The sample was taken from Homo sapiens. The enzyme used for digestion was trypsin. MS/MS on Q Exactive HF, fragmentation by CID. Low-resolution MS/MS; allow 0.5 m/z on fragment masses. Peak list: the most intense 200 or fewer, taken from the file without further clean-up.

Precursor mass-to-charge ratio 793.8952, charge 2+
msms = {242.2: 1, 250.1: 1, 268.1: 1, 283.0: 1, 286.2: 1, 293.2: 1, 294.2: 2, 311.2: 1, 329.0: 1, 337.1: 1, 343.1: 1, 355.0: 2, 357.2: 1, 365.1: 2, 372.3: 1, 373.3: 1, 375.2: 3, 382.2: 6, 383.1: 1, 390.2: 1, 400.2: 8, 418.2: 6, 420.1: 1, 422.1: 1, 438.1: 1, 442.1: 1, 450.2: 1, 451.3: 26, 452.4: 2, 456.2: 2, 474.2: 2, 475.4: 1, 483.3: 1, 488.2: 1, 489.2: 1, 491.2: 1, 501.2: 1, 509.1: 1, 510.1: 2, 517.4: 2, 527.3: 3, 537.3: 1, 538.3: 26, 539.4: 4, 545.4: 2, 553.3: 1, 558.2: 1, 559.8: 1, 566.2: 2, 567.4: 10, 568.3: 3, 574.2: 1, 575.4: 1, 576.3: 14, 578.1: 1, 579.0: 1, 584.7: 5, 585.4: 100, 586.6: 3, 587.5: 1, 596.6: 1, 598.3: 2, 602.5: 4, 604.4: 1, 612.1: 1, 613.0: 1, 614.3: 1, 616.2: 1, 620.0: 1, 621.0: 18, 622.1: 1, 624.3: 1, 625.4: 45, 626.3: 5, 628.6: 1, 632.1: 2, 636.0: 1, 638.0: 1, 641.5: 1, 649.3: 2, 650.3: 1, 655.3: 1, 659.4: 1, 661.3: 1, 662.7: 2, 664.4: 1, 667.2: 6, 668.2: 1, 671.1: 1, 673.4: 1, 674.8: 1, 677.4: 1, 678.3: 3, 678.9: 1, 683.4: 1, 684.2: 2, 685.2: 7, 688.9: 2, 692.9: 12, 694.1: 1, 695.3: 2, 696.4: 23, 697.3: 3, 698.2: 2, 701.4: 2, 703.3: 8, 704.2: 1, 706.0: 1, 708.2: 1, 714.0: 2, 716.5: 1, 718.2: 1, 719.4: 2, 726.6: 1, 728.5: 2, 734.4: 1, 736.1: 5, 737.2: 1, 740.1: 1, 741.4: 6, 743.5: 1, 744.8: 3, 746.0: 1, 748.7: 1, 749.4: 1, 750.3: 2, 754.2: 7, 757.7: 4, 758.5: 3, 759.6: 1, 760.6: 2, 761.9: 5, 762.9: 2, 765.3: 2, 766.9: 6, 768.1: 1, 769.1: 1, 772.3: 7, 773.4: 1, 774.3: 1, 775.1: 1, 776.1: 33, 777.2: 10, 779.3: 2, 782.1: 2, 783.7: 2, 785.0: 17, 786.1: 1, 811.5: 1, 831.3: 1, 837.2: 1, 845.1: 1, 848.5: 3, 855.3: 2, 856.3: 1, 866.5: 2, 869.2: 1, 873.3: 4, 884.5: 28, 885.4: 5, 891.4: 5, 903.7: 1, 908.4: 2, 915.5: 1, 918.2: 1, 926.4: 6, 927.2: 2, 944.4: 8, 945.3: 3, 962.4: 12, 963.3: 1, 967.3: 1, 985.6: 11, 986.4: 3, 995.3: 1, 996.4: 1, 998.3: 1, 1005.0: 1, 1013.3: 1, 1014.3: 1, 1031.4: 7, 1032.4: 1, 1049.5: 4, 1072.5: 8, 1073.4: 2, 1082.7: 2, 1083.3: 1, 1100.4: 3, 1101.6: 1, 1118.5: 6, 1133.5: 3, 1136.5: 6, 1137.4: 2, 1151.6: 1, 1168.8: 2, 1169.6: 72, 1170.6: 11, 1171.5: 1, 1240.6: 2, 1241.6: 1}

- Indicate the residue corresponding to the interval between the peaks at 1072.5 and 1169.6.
  The gap is 97.1, which matches proline (P), residue mass 97.1.

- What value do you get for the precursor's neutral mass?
  1585.776 Da; that is (m/z − 1.00728) times 2.

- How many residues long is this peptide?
  Length: 14 residues.

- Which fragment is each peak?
  451.3 y1, 538.3 y2, 625.4 y3, 696.4 y4, 884.5 y6, 985.6 y7, 1072.5 y8, 1169.6 y9, 585.4 y9^2, 621.0 y10^2, 692.9 y12^2, 418.2 b5, 703.3 b8, 891.4 b10, 962.4 b11, 1049.5 b12, 1136.5 b13, 866.5 y6-H2O, 576.3 y9-H2O^2, 400.2 b5-H2O, 685.2 b8-H2O, 772.3 b9-H2O, 873.3 b10-H2O, 944.4 b11-H2O, 1031.4 b12-H2O, 1118.5 b13-H2O, 785.0 parent-H2O^2, 452.4 y1+i, 539.4 y2+i, 626.3 y3+i, 697.3 y4+i, 704.2 b8+i, 773.4 b9-H2O+i, 885.4 y6+i, 945.3 b11-H2O+i, 963.3 b11+i, 1032.4 b12-H2O+i, 1073.4 y8+i, 1137.4 b13+i, 1170.6 y9+i

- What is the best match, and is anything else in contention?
  SDGSAPSTSTASSK[TMTpro]
P(correct): 99%
Close rivals: none